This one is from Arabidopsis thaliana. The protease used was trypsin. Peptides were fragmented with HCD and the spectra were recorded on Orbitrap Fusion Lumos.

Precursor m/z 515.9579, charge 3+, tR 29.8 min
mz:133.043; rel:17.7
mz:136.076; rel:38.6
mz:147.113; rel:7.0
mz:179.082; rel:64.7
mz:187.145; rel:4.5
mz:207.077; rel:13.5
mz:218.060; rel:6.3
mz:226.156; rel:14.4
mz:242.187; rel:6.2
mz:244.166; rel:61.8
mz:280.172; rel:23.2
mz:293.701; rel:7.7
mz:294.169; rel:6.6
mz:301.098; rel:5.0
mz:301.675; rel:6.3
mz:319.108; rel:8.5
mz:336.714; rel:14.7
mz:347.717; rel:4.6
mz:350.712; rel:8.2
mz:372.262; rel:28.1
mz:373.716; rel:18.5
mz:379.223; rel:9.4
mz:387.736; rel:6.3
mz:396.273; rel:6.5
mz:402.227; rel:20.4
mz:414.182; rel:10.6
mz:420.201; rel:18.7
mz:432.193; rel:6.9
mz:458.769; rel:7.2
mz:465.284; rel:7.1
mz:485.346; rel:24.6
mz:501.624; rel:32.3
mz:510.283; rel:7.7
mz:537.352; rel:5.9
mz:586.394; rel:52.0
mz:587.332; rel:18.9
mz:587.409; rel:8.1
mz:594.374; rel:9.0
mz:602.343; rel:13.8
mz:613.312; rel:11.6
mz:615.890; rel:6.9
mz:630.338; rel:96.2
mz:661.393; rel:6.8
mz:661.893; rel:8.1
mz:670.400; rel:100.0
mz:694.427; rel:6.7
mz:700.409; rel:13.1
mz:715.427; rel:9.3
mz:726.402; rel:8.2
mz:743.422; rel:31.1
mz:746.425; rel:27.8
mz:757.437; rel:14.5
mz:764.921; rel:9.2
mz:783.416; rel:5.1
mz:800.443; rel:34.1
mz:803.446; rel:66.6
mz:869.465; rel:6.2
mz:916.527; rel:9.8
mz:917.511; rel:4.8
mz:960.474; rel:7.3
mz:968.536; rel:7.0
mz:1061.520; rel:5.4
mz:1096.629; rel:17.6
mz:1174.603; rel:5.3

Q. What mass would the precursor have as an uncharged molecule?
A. The expression (m/z − 1.00728) × 3 evaluates to 1544.852 Da.

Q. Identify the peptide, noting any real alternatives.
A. (+43.01)-YGRPLLGC(+57.02)TIKPK
Chance of being right: 90%

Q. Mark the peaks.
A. 670.400 y12^2; 630.338 b5; 803.446 y7; 179.082 a1; 244.166 y2; 586.394 y5; 136.076 imm. Y; 800.443 b7; 743.422 b6; 372.262 y3; 746.425 y6; 485.346 y4; 402.227 y7^2; 420.201 b3; 373.716 y6^2; 133.043 imm. C(cam); 226.156 y2-H2O; 602.343 a5; 207.077 b1; 613.312 b5-NH3; 916.527 y8; 715.427 a6; 319.108 internal-GC(+57.02)T; 726.402 b6-NH3; 661.893 y12-NH3^2; 293.701 y5^2; 510.283 p-NH3^3; 960.474 b8; 458.769 y8^2; 147.113 y1; 432.193 internal-LGC(+57.02)T; 661.393 y12-H2O^2; 218.060 internal-GC(+57.02); 242.187 internal-IK; 1061.520 b9; 1174.603 b10; 783.416 b7-NH3; 301.098 internal-GC(+57.02)T-H2O

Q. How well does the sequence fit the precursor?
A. The computed m/z is 515.9572; the error is therefore +1.4 ppm.